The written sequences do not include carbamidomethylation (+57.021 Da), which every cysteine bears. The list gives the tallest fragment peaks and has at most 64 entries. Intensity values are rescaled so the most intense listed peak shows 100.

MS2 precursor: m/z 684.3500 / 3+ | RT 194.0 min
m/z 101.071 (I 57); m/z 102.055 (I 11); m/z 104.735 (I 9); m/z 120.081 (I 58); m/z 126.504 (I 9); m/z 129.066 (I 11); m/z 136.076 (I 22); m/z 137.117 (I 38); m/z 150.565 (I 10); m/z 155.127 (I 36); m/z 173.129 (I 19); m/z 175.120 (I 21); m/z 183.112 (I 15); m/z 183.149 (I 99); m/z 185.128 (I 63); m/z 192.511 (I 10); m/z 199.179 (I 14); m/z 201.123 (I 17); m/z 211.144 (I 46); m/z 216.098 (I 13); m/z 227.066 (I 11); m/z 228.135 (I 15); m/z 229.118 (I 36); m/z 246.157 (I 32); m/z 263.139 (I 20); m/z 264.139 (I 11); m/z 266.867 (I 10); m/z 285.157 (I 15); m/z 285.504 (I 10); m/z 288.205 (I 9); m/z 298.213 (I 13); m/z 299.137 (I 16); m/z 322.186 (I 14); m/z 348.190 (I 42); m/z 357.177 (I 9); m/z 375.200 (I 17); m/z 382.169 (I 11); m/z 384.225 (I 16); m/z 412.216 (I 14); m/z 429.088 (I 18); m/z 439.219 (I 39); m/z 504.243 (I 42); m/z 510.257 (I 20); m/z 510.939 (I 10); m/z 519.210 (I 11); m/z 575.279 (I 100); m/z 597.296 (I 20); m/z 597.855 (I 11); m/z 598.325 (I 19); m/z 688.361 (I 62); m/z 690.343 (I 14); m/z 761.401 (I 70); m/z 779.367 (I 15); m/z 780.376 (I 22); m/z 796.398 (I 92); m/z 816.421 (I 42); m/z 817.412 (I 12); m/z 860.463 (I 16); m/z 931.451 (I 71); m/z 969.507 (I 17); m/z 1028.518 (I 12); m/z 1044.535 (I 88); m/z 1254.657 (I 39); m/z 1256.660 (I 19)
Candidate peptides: {"PSNIGQAQPIIDQLAEEAR via the M+1 peak": 0.70, "PSNIGQAQ(deam)PIIDQLAEEAR": 0.20}
Protein match: Poly(U)-binding-splicing factor PUF60 (PUF60, Q9UHX1)
Location: 205-223
Species: Homo sapiens
Fragment assignments (first sequence):
mz,ion
101.071,Q immonium
102.055,E immonium
175.120,y1
246.157,y2
285.157,internal NIG
299.137,b3
357.177,internal IDQ
375.200,y3
384.225,a4
412.216,b4
504.243,y4
575.279,y5
597.296,b6
688.361,y6
779.367,b8-NH3
780.376,b8-NH3 iso1
796.398,b8
816.421,y7
931.451,y8
1044.535,y9
1254.657,y11

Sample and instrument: The biological source of the sample is Homo sapiens. Proteolysis was carried out with trypsin. The fragmentation method was HCD.